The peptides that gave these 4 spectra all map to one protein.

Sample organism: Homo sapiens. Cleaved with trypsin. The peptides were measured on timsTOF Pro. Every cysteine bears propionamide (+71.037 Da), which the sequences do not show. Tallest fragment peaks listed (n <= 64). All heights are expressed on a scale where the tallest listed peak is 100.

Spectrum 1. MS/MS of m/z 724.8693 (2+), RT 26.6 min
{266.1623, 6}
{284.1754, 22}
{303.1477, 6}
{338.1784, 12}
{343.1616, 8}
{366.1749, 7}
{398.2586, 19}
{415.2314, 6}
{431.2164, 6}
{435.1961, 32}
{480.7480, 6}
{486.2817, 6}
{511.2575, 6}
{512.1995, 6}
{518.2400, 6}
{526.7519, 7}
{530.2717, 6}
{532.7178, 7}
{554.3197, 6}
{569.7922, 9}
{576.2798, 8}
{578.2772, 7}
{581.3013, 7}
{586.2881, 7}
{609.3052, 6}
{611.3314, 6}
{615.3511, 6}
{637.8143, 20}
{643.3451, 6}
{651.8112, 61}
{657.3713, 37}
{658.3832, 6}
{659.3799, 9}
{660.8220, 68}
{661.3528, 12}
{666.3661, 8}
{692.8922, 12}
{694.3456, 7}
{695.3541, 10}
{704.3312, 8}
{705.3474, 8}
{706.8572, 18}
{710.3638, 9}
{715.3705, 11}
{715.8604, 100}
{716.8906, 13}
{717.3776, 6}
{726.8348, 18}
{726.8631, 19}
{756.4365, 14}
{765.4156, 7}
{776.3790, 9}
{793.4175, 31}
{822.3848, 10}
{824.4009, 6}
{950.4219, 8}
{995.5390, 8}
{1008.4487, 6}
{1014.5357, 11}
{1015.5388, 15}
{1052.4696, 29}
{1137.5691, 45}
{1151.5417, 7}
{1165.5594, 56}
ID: YRDPTAFGSGIHK - 98%
Labelled peaks: 715.8604 -> prec-H2O^2, 651.8112 -> b12^2, 1165.5594 -> b11, 1137.5691 -> a11, 435.1961 -> b3, 1052.4696 -> b10, 284.1754 -> y2, 1014.5357 -> y10, 704.3312 -> b6, 581.3013 -> y6-NH3, 526.7519 -> b10^2, 303.1477 -> b2-NH3, 266.1623 -> y2-H2O, 518.2400 -> b10-NH3^2, 643.3451 -> y12^2

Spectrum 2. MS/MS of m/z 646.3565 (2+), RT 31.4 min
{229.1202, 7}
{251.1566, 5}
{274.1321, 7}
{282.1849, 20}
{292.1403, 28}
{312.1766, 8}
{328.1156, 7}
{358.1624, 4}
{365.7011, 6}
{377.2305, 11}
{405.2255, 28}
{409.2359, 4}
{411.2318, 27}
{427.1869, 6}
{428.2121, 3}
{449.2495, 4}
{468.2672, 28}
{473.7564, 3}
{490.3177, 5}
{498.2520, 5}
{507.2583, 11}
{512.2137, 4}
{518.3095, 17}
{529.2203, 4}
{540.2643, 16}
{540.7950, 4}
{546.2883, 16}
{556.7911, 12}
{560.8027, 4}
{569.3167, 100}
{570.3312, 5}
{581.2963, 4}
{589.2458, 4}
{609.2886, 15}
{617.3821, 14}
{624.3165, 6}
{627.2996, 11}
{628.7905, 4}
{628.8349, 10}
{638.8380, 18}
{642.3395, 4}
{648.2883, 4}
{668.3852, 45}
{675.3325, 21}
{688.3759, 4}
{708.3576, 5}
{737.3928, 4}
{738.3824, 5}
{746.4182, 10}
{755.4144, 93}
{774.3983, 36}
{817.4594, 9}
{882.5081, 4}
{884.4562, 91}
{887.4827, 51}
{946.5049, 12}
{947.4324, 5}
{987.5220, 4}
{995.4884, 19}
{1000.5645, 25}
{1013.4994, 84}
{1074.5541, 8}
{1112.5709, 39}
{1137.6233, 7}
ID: GPHLLVEAEQAK - 99%
Labelled peaks: 569.3167 -> y10^2, 887.4827 -> y8, 774.3983 -> y7, 405.2255 -> b4, 292.1403 -> b3, 1000.5645 -> y9, 675.3325 -> y6, 518.3095 -> b5, 546.2883 -> y5, 617.3821 -> b6, 946.5049 -> b9, 377.2305 -> a4, 746.4182 -> b7, 817.4594 -> b8, 1074.5541 -> b10, 274.1321 -> b3-H2O, 1137.6233 -> y10, 560.8027 -> y10-NH3^2, 409.2359 -> b8^2, 473.7564 -> b9^2

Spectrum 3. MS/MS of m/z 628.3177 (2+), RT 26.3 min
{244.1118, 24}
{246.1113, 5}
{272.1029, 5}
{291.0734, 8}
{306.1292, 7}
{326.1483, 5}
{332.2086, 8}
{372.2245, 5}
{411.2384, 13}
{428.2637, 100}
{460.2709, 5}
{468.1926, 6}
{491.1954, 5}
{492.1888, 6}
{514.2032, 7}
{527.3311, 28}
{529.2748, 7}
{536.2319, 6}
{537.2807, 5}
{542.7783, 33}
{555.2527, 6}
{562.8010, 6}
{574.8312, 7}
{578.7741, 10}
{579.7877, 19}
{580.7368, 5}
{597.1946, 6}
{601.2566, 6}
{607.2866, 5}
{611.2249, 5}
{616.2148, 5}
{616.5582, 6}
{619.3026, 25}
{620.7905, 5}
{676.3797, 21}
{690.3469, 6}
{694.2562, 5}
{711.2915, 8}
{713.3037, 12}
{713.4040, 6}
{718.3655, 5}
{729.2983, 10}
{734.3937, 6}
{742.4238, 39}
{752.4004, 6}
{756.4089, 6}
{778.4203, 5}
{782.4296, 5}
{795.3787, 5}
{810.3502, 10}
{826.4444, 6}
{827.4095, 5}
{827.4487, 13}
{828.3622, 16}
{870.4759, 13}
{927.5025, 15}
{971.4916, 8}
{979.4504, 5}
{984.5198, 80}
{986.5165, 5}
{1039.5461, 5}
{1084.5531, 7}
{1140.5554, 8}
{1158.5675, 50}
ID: PCGGQNTVPGVR - 99%
Labelled peaks: 428.2637 -> y4, 984.5198 -> y10, 1158.5675 -> y11, 742.4238 -> y7, 527.3311 -> y5, 619.3026 -> prec-H2O^2, 244.1118 -> a2, 579.7877 -> y11^2, 828.3622 -> b8, 927.5025 -> y9, 870.4759 -> y8, 411.2384 -> y4-NH3, 810.3502 -> b8-H2O, 729.2983 -> b7, 711.2915 -> b7-H2O, 1140.5554 -> y11-H2O, 514.2032 -> b5, 611.2249 -> b6-NH3, 272.1029 -> b2

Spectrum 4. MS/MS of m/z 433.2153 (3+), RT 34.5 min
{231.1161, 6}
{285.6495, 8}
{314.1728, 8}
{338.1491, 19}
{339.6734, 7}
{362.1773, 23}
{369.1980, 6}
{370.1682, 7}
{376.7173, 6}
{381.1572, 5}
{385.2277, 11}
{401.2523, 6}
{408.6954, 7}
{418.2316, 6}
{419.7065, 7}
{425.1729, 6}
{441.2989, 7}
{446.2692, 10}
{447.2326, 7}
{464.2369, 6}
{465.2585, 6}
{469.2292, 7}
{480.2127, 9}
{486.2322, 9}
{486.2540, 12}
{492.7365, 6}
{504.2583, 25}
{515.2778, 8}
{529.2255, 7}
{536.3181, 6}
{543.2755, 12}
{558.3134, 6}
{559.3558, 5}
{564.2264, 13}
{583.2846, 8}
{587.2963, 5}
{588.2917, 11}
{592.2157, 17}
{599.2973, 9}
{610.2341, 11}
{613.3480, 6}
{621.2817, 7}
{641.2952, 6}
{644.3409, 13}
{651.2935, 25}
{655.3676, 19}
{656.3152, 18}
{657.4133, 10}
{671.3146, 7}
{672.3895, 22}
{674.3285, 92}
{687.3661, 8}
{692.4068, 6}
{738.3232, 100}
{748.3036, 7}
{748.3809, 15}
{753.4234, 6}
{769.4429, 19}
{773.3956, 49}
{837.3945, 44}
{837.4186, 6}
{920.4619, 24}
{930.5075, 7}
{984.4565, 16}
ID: VDVFVSM[Oxidation]GYHK - 99%
Labelled peaks: 738.3232 -> y6, 674.3285 -> y6-CH4SO, 773.3956 -> y7-CH4SO, 837.3945 -> y7, 504.2583 -> y4, 651.2935 -> y5, 920.4619 -> y8-CH4SO, 984.4565 -> y8, 314.1728 -> b3, 447.2326 -> y3, 492.7365 -> y8^2, 587.2963 -> y5-CH4SO

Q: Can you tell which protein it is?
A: Hyaluronan and proteoglycan link protein 1 (HAPLN1, P10915).

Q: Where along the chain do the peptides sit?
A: GPHLLVEAEQAK (37-48), YRDPTAFGSGIHK (64-76), VDVFVSMGYHK (92-102), PCGGQNTVPGVR (225-236).

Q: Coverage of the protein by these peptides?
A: 14% of the protein: 48 of 354 residues.